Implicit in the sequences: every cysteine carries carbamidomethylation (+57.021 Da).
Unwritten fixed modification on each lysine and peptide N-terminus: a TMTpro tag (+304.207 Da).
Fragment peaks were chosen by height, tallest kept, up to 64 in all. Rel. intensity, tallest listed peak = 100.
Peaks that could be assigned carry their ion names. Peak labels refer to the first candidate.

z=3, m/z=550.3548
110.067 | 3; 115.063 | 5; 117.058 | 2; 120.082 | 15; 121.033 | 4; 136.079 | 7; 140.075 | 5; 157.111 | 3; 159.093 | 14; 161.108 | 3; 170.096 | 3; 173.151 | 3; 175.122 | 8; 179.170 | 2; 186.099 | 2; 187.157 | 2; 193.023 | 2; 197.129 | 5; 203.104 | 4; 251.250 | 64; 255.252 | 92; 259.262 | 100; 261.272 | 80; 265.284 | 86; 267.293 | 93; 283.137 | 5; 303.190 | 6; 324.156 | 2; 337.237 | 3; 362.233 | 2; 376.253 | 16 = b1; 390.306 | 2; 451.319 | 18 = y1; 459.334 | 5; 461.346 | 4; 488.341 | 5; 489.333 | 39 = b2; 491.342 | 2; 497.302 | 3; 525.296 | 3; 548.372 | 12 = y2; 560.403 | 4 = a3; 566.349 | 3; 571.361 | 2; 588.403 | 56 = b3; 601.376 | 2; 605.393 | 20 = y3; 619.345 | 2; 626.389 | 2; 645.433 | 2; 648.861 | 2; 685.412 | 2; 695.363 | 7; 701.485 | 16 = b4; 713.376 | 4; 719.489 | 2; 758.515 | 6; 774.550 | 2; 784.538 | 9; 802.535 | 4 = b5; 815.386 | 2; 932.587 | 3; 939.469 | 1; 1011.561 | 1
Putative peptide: ALVLTEIGPK [very high]
Monoisotopic mass: 1648.0420 Da | Share of listed intensity explained: 21% | Bonds covered: 8 of 9 | Stretches of unproven order: E6-I7

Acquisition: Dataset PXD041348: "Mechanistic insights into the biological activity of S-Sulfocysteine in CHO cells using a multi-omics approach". The material is from Cricetulus griseus. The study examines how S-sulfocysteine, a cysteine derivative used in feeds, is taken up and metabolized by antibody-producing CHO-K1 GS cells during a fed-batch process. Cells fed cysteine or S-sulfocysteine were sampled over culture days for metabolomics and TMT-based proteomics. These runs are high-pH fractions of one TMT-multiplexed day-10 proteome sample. Conditions of this sample: run type: fraction series; strain: CHO-K1 GS; material: cells; extract: tryptic peptides, high pH reversed-phase fraction; fraction: fraction 3. Enzymatic digestion was performed using trypsin. Instrument | timsTOF Pro.